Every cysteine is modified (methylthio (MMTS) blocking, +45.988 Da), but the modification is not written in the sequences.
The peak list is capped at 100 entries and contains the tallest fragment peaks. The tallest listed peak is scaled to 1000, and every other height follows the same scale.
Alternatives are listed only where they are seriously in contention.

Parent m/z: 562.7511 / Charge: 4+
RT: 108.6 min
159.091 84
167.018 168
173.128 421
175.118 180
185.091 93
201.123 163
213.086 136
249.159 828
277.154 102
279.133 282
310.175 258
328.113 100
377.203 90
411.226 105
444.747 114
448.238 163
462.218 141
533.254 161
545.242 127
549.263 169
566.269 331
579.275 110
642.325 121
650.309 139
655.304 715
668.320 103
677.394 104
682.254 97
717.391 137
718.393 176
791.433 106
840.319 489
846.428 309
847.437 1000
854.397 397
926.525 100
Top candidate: KCIAACTGVPDDKWEQTYK - 0.99
Theoretical neutral mass: 2246.9833 Da
Error: -3.5 ppm
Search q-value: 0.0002
Source protein: Fatty acid synthase subunit beta (FAS1, P07149)
Measured neutral mass: 2246.975 Da
Residues the ladder does not order: K1-A4, T7-G8, P10-D11, D12-K13, E15-Q16, Y18-K19
Assignments: 310.18: y(2); 411.23: y(3); 668.32: y(5); 854.40: y(6); 549.26: y(8)^2; 655.30: y(10)^2; 462.22: b(4); 533.25: b(5); 682.25: b(6); 840.32: b(8); 650.31: y(5)-18; 328.11: PDD internal; 159.09: imm(W)

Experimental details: Organism of origin: Saccharomyces cerevisiae. Experimental condition: material: whole cell lysate, affinity pulldown eluate; medium: YPD; time: mid-exponential phase. The proteins had been digested by trypsin. Instrument | Q Exactive.